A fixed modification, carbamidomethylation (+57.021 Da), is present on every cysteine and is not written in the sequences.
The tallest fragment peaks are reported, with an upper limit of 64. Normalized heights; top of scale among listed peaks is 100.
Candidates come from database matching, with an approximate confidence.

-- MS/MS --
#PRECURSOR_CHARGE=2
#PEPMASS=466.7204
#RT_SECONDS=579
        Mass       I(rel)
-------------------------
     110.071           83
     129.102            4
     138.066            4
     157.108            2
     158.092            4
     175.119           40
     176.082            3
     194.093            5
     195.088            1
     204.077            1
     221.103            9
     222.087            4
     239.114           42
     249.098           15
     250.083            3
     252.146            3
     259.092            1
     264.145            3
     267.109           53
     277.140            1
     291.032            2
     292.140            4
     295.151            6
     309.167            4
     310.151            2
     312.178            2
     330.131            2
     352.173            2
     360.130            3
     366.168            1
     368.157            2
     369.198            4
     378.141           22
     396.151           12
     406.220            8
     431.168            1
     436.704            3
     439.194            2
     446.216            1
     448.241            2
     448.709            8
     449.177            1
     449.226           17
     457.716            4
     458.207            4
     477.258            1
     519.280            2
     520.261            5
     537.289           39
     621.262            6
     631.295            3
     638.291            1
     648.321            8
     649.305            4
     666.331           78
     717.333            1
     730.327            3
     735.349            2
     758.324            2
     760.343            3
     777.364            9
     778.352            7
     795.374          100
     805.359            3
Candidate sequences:
  HEEAPGHR (prob. 99%)
Modified residues: none | Calculated monoisotopic mass: 931.4260 Da | Error: +0.2 ppm | Intensity explained: 86% | From protein: Cysteine and glycine-rich protein 1 (CSRP1, P21291) | Location: 92-99 | Organism: Homo sapiens | Observed mass: 931.426 Da | Order not fixed by the main ion series: A4-P5
Ions assigned: 110.071 [immonium H]; 157.108 [y1-H2O]; 158.092 [y1-NH3]; 175.119 [y1]; 195.088 [internal GH]; 239.114 [a2]; 249.098 [b2-H2O]; 259.092 [internal EE]; 267.109 [b2]; 292.140 [internal PGH]; 295.151 [y2-NH3]; 312.178 [y2]; 330.131 [internal EEA]; 352.173 [y3-NH3]; 368.157 [a3]; 369.198 [y3]; 378.141 [b3-H2O]; 396.151 [b3]; 448.241 [y4-H2O]; 449.177 [b4-H2O]; 449.226 [y4-NH3]; 457.716 [p-H2O²⁺]; 458.207 [p-NH3²⁺]; 520.261 [y5-NH3]; 537.289 [y5]; 621.262 [b6]; 648.321 [y6-H2O]; 649.305 [y6-NH3]; 666.331 [y6]; 730.327 [a7]; 758.324 [b7]; 777.364 [y7-H2O]; 778.352 [y7-NH3]; 795.374 [y7]

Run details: The biological material was derived from Homo sapiens. Experimental condition: clinical group: histologically normal; time: adult; material: urinary bladder; extract: SDS-PAGE gel protein fractionation; method: gel fractionation, LTQ Orbitrap Elite; fraction: 21. Cleaved with trypsin. Tandem mass spectra were obtained by HCD.